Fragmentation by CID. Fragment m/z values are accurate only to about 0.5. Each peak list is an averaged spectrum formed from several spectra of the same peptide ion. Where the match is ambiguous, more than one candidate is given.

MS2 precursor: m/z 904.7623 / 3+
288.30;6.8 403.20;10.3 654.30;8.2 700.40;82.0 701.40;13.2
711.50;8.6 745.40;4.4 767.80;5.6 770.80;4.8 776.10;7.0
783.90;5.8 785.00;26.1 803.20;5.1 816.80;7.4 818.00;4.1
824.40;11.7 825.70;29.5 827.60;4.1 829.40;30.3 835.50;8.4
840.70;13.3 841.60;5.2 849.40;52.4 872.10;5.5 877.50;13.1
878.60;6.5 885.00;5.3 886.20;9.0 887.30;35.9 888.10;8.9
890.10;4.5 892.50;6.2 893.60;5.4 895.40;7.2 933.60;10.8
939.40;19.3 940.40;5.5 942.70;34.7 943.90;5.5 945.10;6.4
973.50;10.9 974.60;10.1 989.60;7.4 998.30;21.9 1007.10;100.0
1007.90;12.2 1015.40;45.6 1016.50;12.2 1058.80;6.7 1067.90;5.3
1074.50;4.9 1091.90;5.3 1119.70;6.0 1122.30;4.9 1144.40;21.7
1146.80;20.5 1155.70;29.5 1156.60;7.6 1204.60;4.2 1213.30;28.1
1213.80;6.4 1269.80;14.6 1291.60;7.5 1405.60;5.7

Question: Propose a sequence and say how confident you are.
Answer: SC[Carbamidomethyl]HLVNLDPAAENFEWEPTVDIR
ID confidence: near certain

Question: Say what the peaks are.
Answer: y2 = 288.30, y3 = 403.20, y6 = 700.40, y7 = 829.40, y8 = 1015.40, y9 = 1144.40, y10 = 1291.60, y11 = 1405.60, y12^2 = 767.80, y15^2 = 887.30, y16^2 = 945.10, b7 = 824.40, b8 = 939.40, b12^2 = 654.30, b13^2 = 711.50, b14^2 = 785.00, b15^2 = 849.40, b16^2 = 942.70, b17^2 = 1007.10, b21^2 = 1213.30, b22^2 = 1269.80, b16-H2O^2 = 933.60, b20^2 or y20-H2O^2 = 1155.70, y6+i = 701.40, b8+i = 940.40, y8+i = 1016.50